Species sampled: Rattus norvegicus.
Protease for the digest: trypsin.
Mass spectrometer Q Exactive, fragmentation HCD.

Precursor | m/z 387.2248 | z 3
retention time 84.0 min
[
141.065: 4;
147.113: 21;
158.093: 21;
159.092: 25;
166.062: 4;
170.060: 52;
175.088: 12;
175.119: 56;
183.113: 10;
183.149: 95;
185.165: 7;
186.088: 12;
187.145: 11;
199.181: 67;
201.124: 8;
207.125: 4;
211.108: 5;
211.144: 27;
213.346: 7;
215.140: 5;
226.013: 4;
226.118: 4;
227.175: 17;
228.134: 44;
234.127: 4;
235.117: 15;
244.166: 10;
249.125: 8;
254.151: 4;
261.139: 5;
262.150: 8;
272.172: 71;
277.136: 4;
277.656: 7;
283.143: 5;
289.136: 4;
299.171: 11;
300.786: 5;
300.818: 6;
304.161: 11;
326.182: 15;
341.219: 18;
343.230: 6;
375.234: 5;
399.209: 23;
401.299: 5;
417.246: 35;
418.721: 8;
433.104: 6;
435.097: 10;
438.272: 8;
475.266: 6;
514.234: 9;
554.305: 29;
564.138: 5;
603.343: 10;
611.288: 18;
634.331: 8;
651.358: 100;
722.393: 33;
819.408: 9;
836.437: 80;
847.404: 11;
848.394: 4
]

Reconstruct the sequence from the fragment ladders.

Charge 3+ and m/z 387.2248 put the neutral mass of the precursor at 1158.653 Da.

In the y series, reading runs from the C-terminus and begins at water plus a proton (19.018):
y1 175.119: +156.101 = R
y2 304.161: +129.042 = E
y3 417.246: +113.085 = L/I
y4 554.305: +137.059 = H
y5 651.358: +97.053 = P
y6 722.393: +71.035 = A
y7 836.437: +114.044 = N
MH+ minus the last y ion: 323.22 = residues not identified by this step

b series from the N-terminal end, starting value H+ (1.007):
b2 211.144: +210.137 = a gap that fits L/I + P (order open)
b4 438.272: +227.128 = a gap that fits A + R, or L/I + N, or Q + V (order open)

Between the cleavages of b 211.144 and y 836.437, by the precursor mass: 113.09 = L/I

Putting the steps together: <gap 210.137>LNAPHLER. This is not a full sequence. Each L may be isoleucine.

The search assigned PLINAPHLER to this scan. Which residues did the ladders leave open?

- PL: calculated 210.137, observed 210.137
Calculated mass 1158.651 Da; observed 1158.653 Da.

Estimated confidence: high, 99%
Annotation: 175.12 (y1); 304.16 (y2); 417.25 (y3); 554.31 (y4); 277.66 (y4(2+)); 651.36 (y5); 326.18 (y5(2+)); 722.39 (y6); 836.44 (y7); 418.72 (y7(2+)); 475.27 (y8(2+)); 211.14 (b2); 438.27 (b4); 158.09 (y1-NH3); 634.33 (y5-NH3); 819.41 (y7-NH3); 183.15 (a2); 186.09 (int NA); 199.18 (int LI-CO); 207.13 (int PH-CO); 227.18 (int LI); 228.13 (int IN); 235.12 (int PH); 299.17 (int INA); 341.22 (int LIN)